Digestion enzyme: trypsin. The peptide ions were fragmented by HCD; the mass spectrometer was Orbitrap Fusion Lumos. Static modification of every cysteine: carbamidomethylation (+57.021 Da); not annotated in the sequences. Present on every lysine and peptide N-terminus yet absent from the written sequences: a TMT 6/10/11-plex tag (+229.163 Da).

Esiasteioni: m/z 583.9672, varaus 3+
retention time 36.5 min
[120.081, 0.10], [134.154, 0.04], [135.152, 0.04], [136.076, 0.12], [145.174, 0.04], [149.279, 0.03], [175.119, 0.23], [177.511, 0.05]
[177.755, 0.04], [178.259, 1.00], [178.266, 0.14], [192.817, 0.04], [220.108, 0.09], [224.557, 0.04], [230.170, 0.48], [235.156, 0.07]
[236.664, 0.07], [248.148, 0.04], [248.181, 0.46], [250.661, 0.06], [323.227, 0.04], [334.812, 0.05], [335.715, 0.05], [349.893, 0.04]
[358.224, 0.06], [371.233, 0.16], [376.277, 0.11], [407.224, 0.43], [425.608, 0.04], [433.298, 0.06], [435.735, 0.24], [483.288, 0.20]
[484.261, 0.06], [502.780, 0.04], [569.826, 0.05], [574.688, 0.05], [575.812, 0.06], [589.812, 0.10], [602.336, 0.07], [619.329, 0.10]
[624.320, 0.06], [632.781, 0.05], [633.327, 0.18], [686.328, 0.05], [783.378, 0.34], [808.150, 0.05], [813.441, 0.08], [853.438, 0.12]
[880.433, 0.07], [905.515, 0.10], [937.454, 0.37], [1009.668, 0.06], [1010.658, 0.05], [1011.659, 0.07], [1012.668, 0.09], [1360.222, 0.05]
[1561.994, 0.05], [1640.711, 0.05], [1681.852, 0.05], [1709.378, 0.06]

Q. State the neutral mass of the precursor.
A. 1748.880 Da, found by subtracting 1.00728 from the m/z and multiplying the difference by 3.

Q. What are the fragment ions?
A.
m/z 175.119: y1 +R
m/z 686.328: y5
m/z 783.378: y6 +P
m/z 880.433: y7 +P
m/z 937.454: y8 +G
m/z 250.661: b2²⁺ +NR
m/z 813.441: b5 +PTD
m/z 407.224: b5²⁺
m/z 435.735: b6²⁺ +G
m/z 484.261: b7²⁺ +P
m/z 589.812: b9²⁺ +PN
m/z 633.327: b10²⁺ +S
m/z 483.288: b2-NH3
m/z 853.438: b6-NH3
m/z 624.320: b10-H2O²⁺
m/z 120.081: Imm-F
m/z 136.076: Imm-Y
m/z 230.170: intact tag

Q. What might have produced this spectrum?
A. NRPTDGPPNSFYR [99%]

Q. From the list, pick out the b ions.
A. b2, b5, b6, b7, b9 and b10.